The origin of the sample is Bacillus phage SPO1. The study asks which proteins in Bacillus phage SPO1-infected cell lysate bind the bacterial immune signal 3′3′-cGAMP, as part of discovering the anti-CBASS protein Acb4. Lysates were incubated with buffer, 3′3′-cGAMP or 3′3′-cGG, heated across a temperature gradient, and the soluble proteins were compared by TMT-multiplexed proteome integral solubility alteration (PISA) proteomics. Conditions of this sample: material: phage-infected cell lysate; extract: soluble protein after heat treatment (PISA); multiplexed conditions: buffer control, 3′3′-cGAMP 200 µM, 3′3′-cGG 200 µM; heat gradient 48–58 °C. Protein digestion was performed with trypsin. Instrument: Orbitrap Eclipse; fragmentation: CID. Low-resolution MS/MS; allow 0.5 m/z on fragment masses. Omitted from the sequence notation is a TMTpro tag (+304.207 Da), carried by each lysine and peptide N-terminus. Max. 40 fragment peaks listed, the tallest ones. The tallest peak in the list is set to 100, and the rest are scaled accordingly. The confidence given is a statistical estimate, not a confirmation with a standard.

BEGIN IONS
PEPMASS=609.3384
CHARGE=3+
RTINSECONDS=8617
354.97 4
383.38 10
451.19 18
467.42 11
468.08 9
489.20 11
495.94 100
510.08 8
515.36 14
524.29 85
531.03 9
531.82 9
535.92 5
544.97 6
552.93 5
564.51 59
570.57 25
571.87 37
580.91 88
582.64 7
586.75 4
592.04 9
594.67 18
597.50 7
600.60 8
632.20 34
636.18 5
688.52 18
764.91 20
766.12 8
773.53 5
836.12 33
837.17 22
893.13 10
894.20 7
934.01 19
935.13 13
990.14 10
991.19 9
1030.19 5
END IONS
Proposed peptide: ALFEAPPELIHER
Assignment confidence: 0.75
Other possibilities: none of these (0.25)
Precursor neutral mass: 1824.993 Da
Assigned peaks:
467.42 → b6²⁺
489.20 → b2
495.94 → y8²⁺
515.36 → b7²⁺
531.03 → y9²⁺
535.92 → y4-H2O
586.75 → y10-H2O²⁺
636.18 → b3
836.12 → b5
837.17 → b5 M+1
893.13 → y7
990.14 → y8
1030.19 → b7